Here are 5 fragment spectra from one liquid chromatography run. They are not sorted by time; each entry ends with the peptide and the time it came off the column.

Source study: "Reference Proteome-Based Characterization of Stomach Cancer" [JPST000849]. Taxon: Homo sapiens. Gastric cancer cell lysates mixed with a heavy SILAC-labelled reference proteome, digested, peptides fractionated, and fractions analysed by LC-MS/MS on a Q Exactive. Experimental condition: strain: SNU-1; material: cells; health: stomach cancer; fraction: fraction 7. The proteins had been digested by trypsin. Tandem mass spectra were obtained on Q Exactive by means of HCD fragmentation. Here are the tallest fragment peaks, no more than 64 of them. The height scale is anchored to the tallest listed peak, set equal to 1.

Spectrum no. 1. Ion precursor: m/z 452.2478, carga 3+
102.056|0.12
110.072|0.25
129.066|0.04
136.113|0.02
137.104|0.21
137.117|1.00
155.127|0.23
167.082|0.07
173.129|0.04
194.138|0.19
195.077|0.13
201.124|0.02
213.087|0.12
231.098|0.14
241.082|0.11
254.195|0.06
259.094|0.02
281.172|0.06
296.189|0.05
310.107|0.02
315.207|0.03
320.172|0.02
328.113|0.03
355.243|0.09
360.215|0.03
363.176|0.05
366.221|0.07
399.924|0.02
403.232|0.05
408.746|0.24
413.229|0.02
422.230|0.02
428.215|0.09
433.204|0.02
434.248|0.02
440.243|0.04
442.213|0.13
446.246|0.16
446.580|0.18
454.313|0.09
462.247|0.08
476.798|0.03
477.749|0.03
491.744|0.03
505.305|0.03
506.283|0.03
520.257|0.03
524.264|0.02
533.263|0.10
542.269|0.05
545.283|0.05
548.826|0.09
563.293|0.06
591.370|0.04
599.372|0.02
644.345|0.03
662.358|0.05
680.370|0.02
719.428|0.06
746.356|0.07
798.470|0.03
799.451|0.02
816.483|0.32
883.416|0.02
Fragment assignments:
* 155.127 = y1
* 254.195 = y2
* 355.243 = y3
* 454.313 = y4
* 591.370 = y5
* 296.189 = y5(2+)
* 719.428 = y7
* 360.215 = y7(2+)
* 816.483 = y8
* 408.746 = y8(2+)
* 476.798 = y9(2+)
* 505.305 = y10(2+)
* 548.826 = y11(2+)
* 366.221 = y11(3+)
* 259.094 = b2
* 137.117 = y1-H2O
* 798.470 = y8-H2O
* 799.451 = y8-NH3
* 241.082 = b2-H2O
* 328.113 = b3-H2O
* 746.356 = b8-H2O
* 883.416 = b9-H2O
* 442.213 = b9-H2O(2+)
* 491.744 = b10-H2O(2+)
* 542.269 = b11-H2O(2+)
* 102.056 = a1
* 231.098 = a2
* 446.246 = parent-H2O(3+)
* 129.066 = int(GA)
* 173.129 = int(VT-CO)
* 194.138 = int(GK[Label:13C(6)15N(2)])
* 201.124 = int(VT)
* 281.172 = int(SGK[Label:13C(6)15N(2)])
* 363.176 = int(PGAH)
* 462.247 = int(PGAHV)
* 563.293 = int(PGAHVT)
* 110.072 = imm(H)
* 446.580 = parent-H2O(3+) 13C
Possible identities:
1. EESGK[Label:13C(6)15N(2)]PGAHVTVK[Label:13C(6)15N(2)] | 99%
Elution time: 11.1 minutes

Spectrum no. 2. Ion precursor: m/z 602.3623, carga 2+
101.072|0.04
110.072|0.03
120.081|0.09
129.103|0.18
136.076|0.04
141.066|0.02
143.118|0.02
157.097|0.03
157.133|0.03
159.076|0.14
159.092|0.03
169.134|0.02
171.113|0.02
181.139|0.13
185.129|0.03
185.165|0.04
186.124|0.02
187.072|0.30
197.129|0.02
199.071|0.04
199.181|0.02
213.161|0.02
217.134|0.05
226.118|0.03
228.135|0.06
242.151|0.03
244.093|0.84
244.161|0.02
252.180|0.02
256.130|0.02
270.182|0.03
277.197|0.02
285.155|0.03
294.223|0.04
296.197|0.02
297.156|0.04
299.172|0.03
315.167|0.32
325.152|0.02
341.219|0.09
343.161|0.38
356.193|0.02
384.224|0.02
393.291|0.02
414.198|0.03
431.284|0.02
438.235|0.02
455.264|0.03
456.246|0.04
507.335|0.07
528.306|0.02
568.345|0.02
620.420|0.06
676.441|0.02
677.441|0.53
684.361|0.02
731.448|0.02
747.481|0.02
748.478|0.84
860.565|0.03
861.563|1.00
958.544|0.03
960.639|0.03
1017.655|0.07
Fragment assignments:
* 181.139 = y1
* 294.223 = y2
* 393.291 = y3
* 507.335 = y4
* 620.420 = y5
* 677.441 = y6
* 748.478 = y7
* 861.563 = y8
* 431.284 = y8(2+)
* 960.639 = y9
* 1017.655 = y10
* 187.072 = b2
* 244.093 = b3
* 343.161 = b4
* 456.246 = b5
* 277.197 = y2-NH3
* 731.448 = y7-NH3
* 325.152 = b4-H2O
* 438.235 = b5-H2O
* 159.076 = a2
* 315.167 = a4
* 129.103 = int(GV-CO)
* 143.118 = int(GL-CO)
* 157.097 = int(GV)
* 157.133 = int(IA-CO)
* 171.113 = int(GL)
* 185.129 = int(IA)
* 185.165 = int(VI-CO)
* 213.161 = int(VI)
* 228.135 = int(LN)
* 242.151 = int(IAG)
* 270.182 = int(GVI)
* 285.155 = int(GLN)
* 341.219 = int(AGVI)
* 356.193 = int(AGLN)
* 384.224 = int(GLNV)
Possible identities:
1. DAGVIAGLNVLR[Label:13C(6)] | 99%
Elution time: 88.1 minutes

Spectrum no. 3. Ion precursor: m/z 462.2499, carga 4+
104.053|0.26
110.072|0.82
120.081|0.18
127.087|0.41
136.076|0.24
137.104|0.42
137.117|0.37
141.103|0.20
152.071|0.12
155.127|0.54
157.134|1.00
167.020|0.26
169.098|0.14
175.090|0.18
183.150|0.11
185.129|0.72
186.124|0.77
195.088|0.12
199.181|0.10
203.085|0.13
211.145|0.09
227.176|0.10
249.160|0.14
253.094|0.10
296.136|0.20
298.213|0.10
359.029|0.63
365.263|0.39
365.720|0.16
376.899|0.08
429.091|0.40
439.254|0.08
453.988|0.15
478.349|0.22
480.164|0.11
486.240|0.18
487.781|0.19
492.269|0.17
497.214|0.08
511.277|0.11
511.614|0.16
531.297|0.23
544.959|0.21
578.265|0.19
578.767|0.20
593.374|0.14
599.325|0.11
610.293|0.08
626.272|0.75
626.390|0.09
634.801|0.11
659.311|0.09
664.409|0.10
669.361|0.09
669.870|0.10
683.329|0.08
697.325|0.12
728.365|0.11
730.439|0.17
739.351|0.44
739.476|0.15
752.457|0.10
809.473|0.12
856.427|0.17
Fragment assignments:
* 155.127 = y1
* 365.263 = y3
* 478.349 = y4
* 593.374 = y5
* 730.439 = y6
* 365.720 = y6(2+)
* 439.254 = y7(2+)
* 487.781 = y8(2+)
* 531.297 = y9(2+)
* 492.269 = y12(3+)
* 511.277 = y13(3+)
* 544.959 = y14(3+)
* 137.117 = y1-H2O
* 186.124 = a2
* 296.136 = int(TGH)
* 497.214 = int(PFHD)
* 110.072 = imm(H)
* 120.081 = imm(F)
* 136.076 = imm(Y)
* 511.614 = y13(3+) 13C
Possible identities:
1. NVTGHYISPFHDIPLK[Label:13C(6)15N(2)] | 99%
Elution time: 82.0 minutes

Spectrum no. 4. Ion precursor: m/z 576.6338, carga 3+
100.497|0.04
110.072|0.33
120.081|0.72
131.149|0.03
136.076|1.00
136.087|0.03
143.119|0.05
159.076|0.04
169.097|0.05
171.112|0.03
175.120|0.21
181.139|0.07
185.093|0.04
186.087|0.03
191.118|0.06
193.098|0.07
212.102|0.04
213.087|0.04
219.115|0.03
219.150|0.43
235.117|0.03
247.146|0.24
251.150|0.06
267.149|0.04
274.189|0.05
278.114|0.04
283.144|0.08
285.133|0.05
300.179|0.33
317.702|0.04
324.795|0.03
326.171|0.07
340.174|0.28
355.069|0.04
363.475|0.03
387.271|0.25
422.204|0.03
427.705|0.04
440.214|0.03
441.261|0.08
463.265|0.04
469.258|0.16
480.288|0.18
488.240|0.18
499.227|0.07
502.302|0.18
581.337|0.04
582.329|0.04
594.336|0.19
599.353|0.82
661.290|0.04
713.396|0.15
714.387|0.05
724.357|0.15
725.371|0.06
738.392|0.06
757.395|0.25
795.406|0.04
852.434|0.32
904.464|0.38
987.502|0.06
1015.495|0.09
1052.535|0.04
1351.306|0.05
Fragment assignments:
* 175.120 = y1
* 274.189 = y2
* 387.271 = y3
* 502.302 = y4
* 599.353 = y5
* 300.179 = y5(2+)
* 713.396 = y6
* 219.115 = b2
* 469.258 = b4
* 738.392 = b7
* 795.406 = b8
* 852.434 = b9
* 1015.495 = b10
* 581.337 = y5-H2O
* 582.329 = y5-NH3
* 191.118 = a2
* 441.261 = a4
* 987.502 = a10
* 159.076 = int(TG)
* 169.097 = int(PA)
* 185.093 = int(PD-CO)
* 212.102 = int(NP)
* 213.087 = int(PD)
* 251.150 = int(IH)
* 278.114 = int(YN)
* 326.171 = int(PDL)
* 440.214 = int(NPDL)
* 110.072 = imm(H)
* 120.081 = imm(F)
* 136.076 = imm(Y)
Possible identities:
1. AFIHPATGGYNPDLVR | 99%
Elution time: 68.8 minutes

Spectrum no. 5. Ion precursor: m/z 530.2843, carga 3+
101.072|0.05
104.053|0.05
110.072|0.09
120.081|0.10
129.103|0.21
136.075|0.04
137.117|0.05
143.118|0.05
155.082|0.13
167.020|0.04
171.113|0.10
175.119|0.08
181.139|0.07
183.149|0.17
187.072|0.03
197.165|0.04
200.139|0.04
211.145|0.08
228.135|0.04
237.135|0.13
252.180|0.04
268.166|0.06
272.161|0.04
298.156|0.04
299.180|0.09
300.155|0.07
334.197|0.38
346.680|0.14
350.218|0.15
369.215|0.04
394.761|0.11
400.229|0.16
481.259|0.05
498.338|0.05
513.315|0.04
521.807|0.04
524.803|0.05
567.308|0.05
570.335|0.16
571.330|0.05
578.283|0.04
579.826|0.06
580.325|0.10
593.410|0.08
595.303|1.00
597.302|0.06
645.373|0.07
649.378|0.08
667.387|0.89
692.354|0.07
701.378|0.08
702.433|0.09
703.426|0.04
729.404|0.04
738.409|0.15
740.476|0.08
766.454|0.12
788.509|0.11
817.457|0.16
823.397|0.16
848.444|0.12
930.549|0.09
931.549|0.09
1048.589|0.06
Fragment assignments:
* 299.180 = y3
* 400.229 = y4
* 513.315 = y5
* 570.335 = y6
* 667.387 = y7
* 334.197 = y7(2+)
* 766.454 = y8
* 237.135 = b2
* 350.218 = b3
* 481.259 = b4
* 595.303 = b5
* 298.156 = b5(2+)
* 692.354 = b6
* 346.680 = b6(2+)
* 823.397 = b7
* 137.117 = y1-H2O
* 649.378 = y7-H2O
* 578.283 = b5-NH3
* 567.308 = a5
* 143.118 = int(GL-CO)
* 155.082 = int(PG)
* 171.113 = int(GL)
* 268.166 = int(PGL)
* 272.161 = int(GLT)
* 369.215 = int(PGLT)
* 104.053 = imm(M)
* 110.072 = imm(H)
Possible identities:
1. VHLMNPMVPGLTGSK[Label:13C(6)15N(2)] | 99%
Elution time: 79.2 minutes